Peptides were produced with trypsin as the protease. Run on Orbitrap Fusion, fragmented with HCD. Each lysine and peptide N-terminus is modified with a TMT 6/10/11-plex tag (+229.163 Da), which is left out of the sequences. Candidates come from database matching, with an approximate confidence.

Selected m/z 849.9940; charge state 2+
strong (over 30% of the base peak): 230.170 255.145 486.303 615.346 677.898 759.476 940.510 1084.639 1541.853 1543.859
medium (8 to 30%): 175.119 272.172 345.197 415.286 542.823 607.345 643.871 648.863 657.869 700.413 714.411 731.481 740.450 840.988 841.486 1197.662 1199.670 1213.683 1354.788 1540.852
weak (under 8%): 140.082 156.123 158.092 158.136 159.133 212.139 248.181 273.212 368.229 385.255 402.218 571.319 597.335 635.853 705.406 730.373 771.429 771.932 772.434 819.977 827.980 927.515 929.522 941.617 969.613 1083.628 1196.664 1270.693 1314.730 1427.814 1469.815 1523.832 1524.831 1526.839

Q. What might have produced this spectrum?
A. DGKPIDETLPR
Estimated confidence: 99%

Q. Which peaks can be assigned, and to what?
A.
m/z 615.346: y5
m/z 677.898: y10 2+
m/z 1084.639: b6
m/z 230.170: intact tag
m/z 940.510: y8
m/z 486.303: y4
m/z 759.476: b3
m/z 255.145: y2-NH3
m/z 657.869: b8 2+
m/z 272.172: y2
m/z 542.823: b6 2+
m/z 345.197: b1
m/z 1354.788: y10
m/z 841.486: precursor-NH3 2+
m/z 731.481: a3
m/z 607.345: b7 2+
m/z 714.411: b9 2+
m/z 840.988: precursor-H2O 2+
m/z 175.119: y1
m/z 415.286: internal GK
m/z 648.863: b8-H2O 2+
m/z 1213.683: b7
m/z 597.335: y5-H2O
m/z 1314.730: b8
m/z 385.255: y3
m/z 730.373: y6
m/z 1196.664: b7-NH3
m/z 1427.814: b9
m/z 705.406: b9-H2O 2+
m/z 969.613: b5
m/z 941.617: a5
m/z 402.218: b2
m/z 158.092: y1-NH3
m/z 368.229: y3-NH3